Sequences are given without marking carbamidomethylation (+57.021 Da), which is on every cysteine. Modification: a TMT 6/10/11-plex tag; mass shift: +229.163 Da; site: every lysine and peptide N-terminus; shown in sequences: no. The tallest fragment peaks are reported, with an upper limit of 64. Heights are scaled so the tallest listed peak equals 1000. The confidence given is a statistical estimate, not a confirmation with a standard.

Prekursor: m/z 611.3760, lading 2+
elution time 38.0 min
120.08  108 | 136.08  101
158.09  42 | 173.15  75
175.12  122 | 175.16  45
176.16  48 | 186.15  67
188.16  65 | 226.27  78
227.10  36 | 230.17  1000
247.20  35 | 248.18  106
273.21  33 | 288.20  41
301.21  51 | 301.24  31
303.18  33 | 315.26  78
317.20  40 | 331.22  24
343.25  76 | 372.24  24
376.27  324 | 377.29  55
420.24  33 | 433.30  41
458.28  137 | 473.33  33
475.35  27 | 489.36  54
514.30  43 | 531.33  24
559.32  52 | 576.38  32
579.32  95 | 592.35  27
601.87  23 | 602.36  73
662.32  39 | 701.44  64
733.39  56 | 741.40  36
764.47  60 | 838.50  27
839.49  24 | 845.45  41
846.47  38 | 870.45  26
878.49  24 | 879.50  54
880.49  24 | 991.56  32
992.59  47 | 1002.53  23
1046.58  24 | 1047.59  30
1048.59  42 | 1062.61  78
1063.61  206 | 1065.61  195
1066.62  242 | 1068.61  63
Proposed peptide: LDTSSLK (confidence 98%)
Modified residues: only the fixed ones | Theoretical neutral mass: 1220.7382 Da | Intensity explained: 40% | Bond coverage: 6 of 6 | Protein match: Rho guanine nucleotide exchange factor 12 (ARHGEF12, Q9NZN5) | Residues: 994-1000 | Taxon: Homo sapiens | Measured neutral mass: 1220.737 Da | Order taken from the database: none
Peak identities:
376.27,y1
489.36,y2
576.38,y3
764.47,y5
879.50,y6
343.25,b1
458.28,b2
559.32,b3
733.39,b5
846.47,b6
315.26,a1
531.33,a3
230.17,cleaved tag

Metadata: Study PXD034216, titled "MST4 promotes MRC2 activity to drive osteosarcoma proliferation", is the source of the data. The sample is from Homo sapiens. Protease: trypsin. The peptide ions were fragmented by HCD; the mass spectrometer was Orbitrap Fusion.